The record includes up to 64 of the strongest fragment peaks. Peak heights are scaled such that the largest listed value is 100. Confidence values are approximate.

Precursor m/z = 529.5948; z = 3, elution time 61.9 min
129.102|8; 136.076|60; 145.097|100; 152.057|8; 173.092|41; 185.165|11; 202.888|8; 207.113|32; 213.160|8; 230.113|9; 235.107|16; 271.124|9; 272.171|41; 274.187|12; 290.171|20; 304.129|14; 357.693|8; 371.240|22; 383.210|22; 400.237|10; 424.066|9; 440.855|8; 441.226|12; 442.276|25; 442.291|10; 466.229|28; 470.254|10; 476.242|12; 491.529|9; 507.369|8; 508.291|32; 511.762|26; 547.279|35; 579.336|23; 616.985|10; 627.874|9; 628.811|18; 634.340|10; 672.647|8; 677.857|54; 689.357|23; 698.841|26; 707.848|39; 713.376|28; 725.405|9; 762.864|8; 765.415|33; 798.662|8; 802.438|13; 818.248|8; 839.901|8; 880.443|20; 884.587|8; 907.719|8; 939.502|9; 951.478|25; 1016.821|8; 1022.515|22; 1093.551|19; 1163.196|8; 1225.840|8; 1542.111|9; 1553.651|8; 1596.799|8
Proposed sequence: TAGTYAAADWHAVPR
Estimated probability: 0.99
Modified residues: none | Chemical formula: C71H103N21O21 | Theoretical neutral mass: 1585.7637 Da | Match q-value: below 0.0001 | Organism: Chlamydomonas reinhardtii | Residues the ladder does not order: T1-A2, P14-R15
Fragment annotation: 136.076 is Y immonium, 145.097 is a2, 173.092 is b2, 207.113 is internal YA-CO, 230.113 is b3, 235.107 is internal YA, 272.171 is y2, 290.171 is y5²⁺, 371.240 is y3, 383.210 is y6²⁺, 442.276 is y4, 476.242 is y8²⁺, 511.762 is y9²⁺, 547.279 is y10²⁺, 579.336 is y5, 628.811 is y11²⁺, 698.841 is y13-H2O²⁺, 707.848 is y13²⁺, 765.415 is y6, 880.443 is y7, 951.478 is y8, 1022.515 is y9, 1093.551 is y10

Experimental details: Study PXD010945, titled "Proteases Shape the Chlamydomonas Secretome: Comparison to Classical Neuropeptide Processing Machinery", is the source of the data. Sample species: Chlamydomonas reinhardtii. Sample details: material: soluble secretome of mating gametes; extract: SDS-PAGE gel slice, tryptic digest. Proteins were cut into peptides with trypsin. The mass spectrometer used for acquisition was Orbitrap Fusion.